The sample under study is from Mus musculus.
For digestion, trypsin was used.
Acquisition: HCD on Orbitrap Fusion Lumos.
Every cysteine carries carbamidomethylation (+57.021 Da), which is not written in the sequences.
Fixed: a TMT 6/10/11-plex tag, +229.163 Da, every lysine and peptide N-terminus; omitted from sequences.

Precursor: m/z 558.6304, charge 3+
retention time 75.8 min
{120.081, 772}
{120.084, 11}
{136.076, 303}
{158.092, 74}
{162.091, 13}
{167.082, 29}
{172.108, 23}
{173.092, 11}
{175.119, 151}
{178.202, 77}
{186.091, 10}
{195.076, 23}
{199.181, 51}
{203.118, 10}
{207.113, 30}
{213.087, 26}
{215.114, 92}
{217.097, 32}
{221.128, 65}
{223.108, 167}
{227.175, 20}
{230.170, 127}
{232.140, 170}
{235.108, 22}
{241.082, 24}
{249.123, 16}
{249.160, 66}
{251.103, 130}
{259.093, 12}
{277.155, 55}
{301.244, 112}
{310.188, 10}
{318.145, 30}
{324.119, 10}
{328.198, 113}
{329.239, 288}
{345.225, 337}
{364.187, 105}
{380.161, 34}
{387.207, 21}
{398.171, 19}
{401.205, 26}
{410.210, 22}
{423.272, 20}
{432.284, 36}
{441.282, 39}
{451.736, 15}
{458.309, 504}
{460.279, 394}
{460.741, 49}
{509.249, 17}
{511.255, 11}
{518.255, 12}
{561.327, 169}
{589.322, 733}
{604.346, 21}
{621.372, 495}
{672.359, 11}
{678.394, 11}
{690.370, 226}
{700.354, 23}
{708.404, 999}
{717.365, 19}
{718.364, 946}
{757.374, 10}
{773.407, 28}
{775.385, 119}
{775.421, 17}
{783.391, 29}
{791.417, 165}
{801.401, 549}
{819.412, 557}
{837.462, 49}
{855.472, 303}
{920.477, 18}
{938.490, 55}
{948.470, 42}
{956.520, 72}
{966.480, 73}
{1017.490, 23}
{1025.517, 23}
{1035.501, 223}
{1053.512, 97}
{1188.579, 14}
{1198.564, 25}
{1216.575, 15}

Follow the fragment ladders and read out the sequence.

Precursor m/z = 558.6304, charge = 3+, neutral mass = 1672.869 Da.

In the y series, reading runs from the C-terminus and begins at water plus a proton (19.018):
y1 175.119: +156.101 = R
y2 232.140: +57.021 = G
y3 345.225: +113.085 = L/I
y4 458.309: +113.084 = L/I
y5 621.372: +163.063 = Y
y6 708.404: +87.032 = S
y7 855.472: +147.068 = F
y8 956.520: +101.048 = T
The last y ion falls 717.36 short of MH+, which corresponds to an unread stretch

b series, reading in from the N-terminus, initial value a proton (1.007):
b1 329.239: +328.232 = V with the terminal +229.16
b2 460.279: +131.040 = M
b3 589.322: +129.043 = E
b4 718.364: +129.042 = E
b5 819.412: +101.048 = T
b6 966.480: +147.068 = F
b7 1053.512: +87.032 = S
b8 1216.575: +163.063 = Y

This spectrum was matched to VMEETFSYLLGR, which has a computed mass of 1672.870 Da. Telling L from I takes more than these masses.

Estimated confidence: 99%
Peak assignments:
m/z 120.08: immonium F
m/z 136.08: immonium Y
m/z 158.09: y1-NH3
m/z 175.12: y1
m/z 199.18: int LL-CO
m/z 207.11: int FS-CO
m/z 215.11: y2-NH3
m/z 217.10: int FS-H2O
m/z 221.13: int TF-CO
m/z 223.11: int SY-CO
m/z 227.18: int LL
m/z 230.17: cleaved tag
m/z 232.14: y2
m/z 235.11: int FS
m/z 241.08: int EE-H2O
m/z 249.12: int TF
m/z 249.16: int YL-CO
m/z 251.10: int SY
m/z 259.09: int EE
m/z 277.16: int YL
m/z 301.24: a1
m/z 328.20: y3-NH3
m/z 329.24: b1
m/z 345.23: y3
m/z 364.19: int SYL
m/z 380.16: int FSY-H2O
m/z 398.17: int FSY
m/z 432.28: a2
m/z 441.28: y4-NH3
m/z 458.31: y4
m/z 460.28: b2
m/z 511.26: int FSYL
m/z 561.33: a3
m/z 589.32: b3
m/z 604.35: y5-NH3
m/z 621.37: y5
m/z 690.37: a4
m/z 700.35: b4-H2O
m/z 708.40: y6
m/z 718.36: b4
m/z 791.42: a5
m/z 801.40: b5-H2O
m/z 819.41: b5
m/z 837.46: y7-H2O
m/z 855.47: y7
m/z 938.49: a6
m/z 948.47: b6-H2O
m/z 956.52: y8
m/z 966.48: b6
m/z 1025.52: a7
m/z 1035.50: b7-H2O
m/z 1053.51: b7
m/z 1188.58: a8
m/z 1198.56: b8-H2O
m/z 1216.58: b8